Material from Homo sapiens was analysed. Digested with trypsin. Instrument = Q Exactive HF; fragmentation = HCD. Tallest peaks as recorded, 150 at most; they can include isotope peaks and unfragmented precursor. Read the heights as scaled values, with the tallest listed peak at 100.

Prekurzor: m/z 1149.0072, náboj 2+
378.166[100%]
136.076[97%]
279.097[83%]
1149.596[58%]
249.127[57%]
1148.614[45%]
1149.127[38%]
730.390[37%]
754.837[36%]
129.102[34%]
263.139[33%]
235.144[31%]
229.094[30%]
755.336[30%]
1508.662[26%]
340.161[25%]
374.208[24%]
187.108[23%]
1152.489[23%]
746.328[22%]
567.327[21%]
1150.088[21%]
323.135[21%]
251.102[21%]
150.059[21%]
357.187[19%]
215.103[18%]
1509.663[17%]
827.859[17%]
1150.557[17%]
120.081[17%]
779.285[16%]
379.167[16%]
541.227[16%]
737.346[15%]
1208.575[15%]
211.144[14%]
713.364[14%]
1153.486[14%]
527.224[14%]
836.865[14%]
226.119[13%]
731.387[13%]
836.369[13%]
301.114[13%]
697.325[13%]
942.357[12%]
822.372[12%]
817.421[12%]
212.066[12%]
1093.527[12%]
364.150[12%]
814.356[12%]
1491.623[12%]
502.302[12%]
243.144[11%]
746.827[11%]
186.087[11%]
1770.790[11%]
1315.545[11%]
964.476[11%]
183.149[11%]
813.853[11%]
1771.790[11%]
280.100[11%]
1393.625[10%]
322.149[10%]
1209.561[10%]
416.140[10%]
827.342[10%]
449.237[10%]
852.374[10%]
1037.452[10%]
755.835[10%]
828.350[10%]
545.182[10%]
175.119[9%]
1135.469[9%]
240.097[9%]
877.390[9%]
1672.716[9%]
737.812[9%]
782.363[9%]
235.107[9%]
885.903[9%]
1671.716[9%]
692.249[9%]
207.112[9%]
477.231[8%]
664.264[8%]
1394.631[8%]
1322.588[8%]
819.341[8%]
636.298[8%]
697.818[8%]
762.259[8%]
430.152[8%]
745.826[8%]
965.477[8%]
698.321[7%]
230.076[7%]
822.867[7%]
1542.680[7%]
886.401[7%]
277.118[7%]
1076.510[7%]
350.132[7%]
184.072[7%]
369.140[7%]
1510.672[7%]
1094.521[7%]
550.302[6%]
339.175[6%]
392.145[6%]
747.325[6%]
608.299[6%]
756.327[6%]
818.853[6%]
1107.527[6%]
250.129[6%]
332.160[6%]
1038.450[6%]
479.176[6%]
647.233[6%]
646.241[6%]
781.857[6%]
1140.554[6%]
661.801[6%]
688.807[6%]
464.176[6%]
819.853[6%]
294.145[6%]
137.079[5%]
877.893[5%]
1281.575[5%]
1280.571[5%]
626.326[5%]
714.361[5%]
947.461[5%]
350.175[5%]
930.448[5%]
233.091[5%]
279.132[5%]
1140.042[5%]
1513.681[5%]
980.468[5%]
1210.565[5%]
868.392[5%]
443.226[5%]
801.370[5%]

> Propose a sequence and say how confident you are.
1. NNKPLYSFEDNADYVYDVM (prob. 99%)

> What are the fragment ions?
{"120.081": "immonium F", "136.076": "immonium Y", "137.079": "immonium Y 13C", "150.059": "y1", "183.149": "PL-28 internal", "186.087": "NA internal", "187.108": "DV-28 internal", "207.112": "SF-28 internal", "211.144": "PL internal", "212.066": "b2-17", "215.103": "DV internal", "229.094": "b2", "230.076": "DN internal", "233.091": "YS-18 internal", "235.107": "SF internal", "235.144": "YV-28 internal", "243.144": "NK internal", "249.127": "y2", "250.129": "y2 13C", "251.102": "YS internal", "263.139": "YV internal", "277.118": "FE internal", "279.097": "DY internal", "280.100": "DY internal 13C", "301.114": "DNA internal", "339.175": "b3-18", "340.161": "b3-17", "350.132": "ADY internal", "357.187": "b3", "364.150": "y3", "374.208": "PLY internal", "378.166": "DYV internal", "379.167": "DYV internal 13C", "392.145": "FED internal", "416.140": "DNAD internal", "464.176": "NADY internal", "477.231": "VYDV internal", "479.176": "SFED internal", "502.302": "KPLY internal", "527.224": "y4", "541.227": "DYVY internal", "550.302": "b5-17", "567.327": "b5", "661.801": "b11^2", "688.807": "b12-17^2", "697.325": "b12^2", "713.364": "b6-17", "714.361": "b6-17 13C", "730.390": "b6", "731.387": "b6 13C", "737.346": "PLYSFE internal", "745.826": "b13-18^2", "746.328": "b13-17^2", "746.827": "b13-17^2 13C", "747.325": "b13-17^2 13C2", "754.837": "b13^2", "755.336": "b13^2 13C", "755.835": "b13^2 13C2", "817.421": "b7", "827.859": "b14-17^2", "836.369": "b14^2", "836.865": "b14^2 13C", "877.390": "b15-17^2", "877.893": "b15-17^2 13C", "885.903": "b15^2", "886.401": "b15^2 13C", "947.461": "b8-17", "964.476": "b8", "965.477": "b8 13C", "1076.510": "b9-17", "1093.527": "b9", "1094.521": "b9 13C", "1208.575": "b10", "1322.588": "b11", "1393.625": "b12", "1394.631": "b12 13C", "1491.623": "b13-17", "1508.662": "b13", "1509.663": "b13 13C", "1510.672": "b13 13C2", "1671.716": "b14", "1672.716": "b14 13C", "1770.790": "b15", "1771.790": "b15 13C"}

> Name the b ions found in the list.
b2, b3, b5, b6, b7, b8, b9, b10, b11, b12, b13, b14 and b15.

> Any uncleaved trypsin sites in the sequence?
The peptide contains none.

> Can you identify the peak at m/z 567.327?
Identity of m/z 567.327: b5 - the first 5 residues (NNKPL), charge 1+.